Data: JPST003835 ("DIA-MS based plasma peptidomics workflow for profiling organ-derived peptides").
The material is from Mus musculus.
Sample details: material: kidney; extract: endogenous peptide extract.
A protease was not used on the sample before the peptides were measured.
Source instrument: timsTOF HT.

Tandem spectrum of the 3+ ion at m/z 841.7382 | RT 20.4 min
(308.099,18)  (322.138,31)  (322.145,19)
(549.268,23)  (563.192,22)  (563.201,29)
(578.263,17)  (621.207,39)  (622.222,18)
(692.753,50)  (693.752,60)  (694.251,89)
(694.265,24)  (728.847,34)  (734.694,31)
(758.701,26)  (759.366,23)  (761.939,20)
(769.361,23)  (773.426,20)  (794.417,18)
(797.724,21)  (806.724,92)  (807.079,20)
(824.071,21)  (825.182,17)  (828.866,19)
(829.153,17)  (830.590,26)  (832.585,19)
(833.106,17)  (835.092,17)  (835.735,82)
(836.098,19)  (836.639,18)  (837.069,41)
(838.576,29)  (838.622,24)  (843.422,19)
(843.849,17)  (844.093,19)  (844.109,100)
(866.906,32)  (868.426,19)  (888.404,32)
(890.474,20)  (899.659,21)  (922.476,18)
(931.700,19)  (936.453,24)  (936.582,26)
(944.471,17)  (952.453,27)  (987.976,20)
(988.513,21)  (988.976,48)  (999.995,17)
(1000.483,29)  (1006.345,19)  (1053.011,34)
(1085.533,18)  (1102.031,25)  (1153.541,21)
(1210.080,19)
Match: SYAVQAKFGDYNKEMHKSGYLS [fairly high, 90%]
Modifications: none
Chemical formula: C113H167N29O35S
Precursor mass error: +1.1 ppm
Intensity explained: 18%
Backbone bonds with an ion: 6 of 21
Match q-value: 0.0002
Annotated peaks: {"b3": 322.138, "b5": 549.268, "y12++": 728.847, "y19+++": 734.694, "precursor-H2O+++": 835.735, "b15++": 866.906, "y15++": 888.404, "y16++": 952.453, "y17++": 987.976, "y21-NH3++": 1210.080}